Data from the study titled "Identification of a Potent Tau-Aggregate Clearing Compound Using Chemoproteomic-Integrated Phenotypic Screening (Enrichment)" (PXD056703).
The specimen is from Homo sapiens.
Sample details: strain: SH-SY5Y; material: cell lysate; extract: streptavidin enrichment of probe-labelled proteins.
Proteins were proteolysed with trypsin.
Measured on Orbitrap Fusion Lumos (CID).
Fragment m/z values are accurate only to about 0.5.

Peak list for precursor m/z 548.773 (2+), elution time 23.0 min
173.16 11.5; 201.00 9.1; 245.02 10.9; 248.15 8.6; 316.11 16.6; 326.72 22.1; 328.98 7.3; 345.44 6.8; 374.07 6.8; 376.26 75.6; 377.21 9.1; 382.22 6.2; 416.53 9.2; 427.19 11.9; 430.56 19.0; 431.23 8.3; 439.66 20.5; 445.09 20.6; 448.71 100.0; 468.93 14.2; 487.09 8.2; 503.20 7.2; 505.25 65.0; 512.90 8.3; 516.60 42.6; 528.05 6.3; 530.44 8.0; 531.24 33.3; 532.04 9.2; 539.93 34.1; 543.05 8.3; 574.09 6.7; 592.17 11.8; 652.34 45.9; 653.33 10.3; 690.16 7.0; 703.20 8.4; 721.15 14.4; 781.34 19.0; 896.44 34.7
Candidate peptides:
  SLDEM(ox)EK(tmt)	99%
Modifications: oxidation on M5 and a TMT 6/10/11-plex tag on K7
Intensity explained: 68%
Cleavages seen: 5 of 6
Organism: Homo sapiens
Neutral mass: 1095.531 Da
Order not shown by the fragments: S1-L2
Fragment annotation:
173.16,a2
201.00,b2
316.11,b3
376.26,y1
377.21,y1 M+1
382.22,y4-H2O++
427.19,b4-H2O
439.66,y5-H2O++
445.09,b4
448.71,y5++
505.25,y2
539.93,prec-H2O++
574.09,b5-H2O
592.17,b5
652.34,y3
653.33,y3 M+1
703.20,b6-H2O
721.15,b6
781.34,y4
896.44,y5